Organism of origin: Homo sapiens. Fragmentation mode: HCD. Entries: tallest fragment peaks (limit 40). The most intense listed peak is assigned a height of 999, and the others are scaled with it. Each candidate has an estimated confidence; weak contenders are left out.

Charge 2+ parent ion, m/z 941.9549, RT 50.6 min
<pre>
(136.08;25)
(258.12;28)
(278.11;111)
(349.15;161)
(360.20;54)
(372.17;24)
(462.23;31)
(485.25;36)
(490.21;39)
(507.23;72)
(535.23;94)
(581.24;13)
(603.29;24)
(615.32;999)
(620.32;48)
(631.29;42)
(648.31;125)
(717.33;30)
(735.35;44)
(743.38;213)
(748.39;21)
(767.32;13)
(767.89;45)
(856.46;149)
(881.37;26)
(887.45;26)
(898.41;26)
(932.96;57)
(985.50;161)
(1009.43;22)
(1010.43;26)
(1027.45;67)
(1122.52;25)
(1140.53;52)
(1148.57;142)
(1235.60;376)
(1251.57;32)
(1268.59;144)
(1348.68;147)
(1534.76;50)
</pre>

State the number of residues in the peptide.
17 amino acid residues.

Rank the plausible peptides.
YNAWLSYELQPGTGGAR
Reliability: 99%

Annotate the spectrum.
imm Y at 136.08 | internal-AW at 258.12 | b_2 at 278.11 | b_3 at 349.15 | y_4 at 360.20 | internal-NAW at 372.17 | internal-NAWL at 485.25 | a_4 at 507.23 | b_4 at 535.23 | y_7 at 615.32 | a_5 at 620.32 | b_5-NH3 at 631.29 | b_5 at 648.31 | b_6-H2O at 717.33 | b_6 at 735.35 | y_8 at 743.38 | y_14^2 at 767.89 | y_9 at 856.46 | b_7 at 898.41 | p-H2O^2 at 932.96 | y_10 at 985.50 | b_8-H2O at 1009.43 | b_8-NH3 at 1010.43 | b_8 at 1027.45 | b_9-H2O at 1122.52 | b_9 at 1140.53 | y_11 at 1148.57 | y_12 at 1235.60 | b_10-NH3 at 1251.57 | b_10 at 1268.59 | y_13 at 1348.68 | y_14 at 1534.76